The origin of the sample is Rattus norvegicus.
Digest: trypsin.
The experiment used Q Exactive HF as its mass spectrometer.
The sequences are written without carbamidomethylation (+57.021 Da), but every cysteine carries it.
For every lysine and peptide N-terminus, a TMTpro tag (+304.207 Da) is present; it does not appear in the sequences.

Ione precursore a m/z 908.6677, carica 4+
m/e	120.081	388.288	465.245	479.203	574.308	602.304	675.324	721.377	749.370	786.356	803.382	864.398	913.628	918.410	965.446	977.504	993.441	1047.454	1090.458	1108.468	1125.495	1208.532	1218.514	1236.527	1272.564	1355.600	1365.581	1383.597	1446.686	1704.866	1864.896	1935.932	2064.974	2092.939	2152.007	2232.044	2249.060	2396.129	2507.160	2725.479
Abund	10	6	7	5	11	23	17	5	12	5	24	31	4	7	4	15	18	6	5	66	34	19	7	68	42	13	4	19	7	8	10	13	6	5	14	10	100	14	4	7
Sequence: CHFDEDQFPSEACKPQEDQPVCSGR [99%]
Error: -0.2 ppm
Explained intensity: 91%
Backbone bonds with an ion: 19 of 24
From protein: Integrin beta (Itgb8, A0ABK0L719)
Residues: 498-522
Protein's organism: Rattus norvegicus
Fragment matches:
m/z 479.203: y4
m/z 675.324: y6
m/z 803.382: y7
m/z 918.410: y8
m/z 1047.454: y9
m/z 1272.564: y11
m/z 1704.866: y12
m/z 1864.896: y13
m/z 1935.932: y14
m/z 2064.974: y15
m/z 2152.007: y16
m/z 2249.060: y17
m/z 2396.129: y18
m/z 465.245: b1
m/z 602.304: b2
m/z 749.370: b3
m/z 864.398: b4
m/z 993.441: b5
m/z 1108.468: b6
m/z 1236.527: b7
m/z 1383.597: b8
m/z 786.356: y7-17
m/z 2232.044: y17-17
m/z 2507.160: y19-17
m/z 1090.458: b6-18
m/z 1218.514: b7-18
m/z 1365.581: b8-18
m/z 574.308: a2
m/z 721.377: a3
m/z 965.446: a5
m/z 1208.532: a7
m/z 1355.600: a8
m/z 977.504: internal PSEACK
m/z 120.081: Imm-F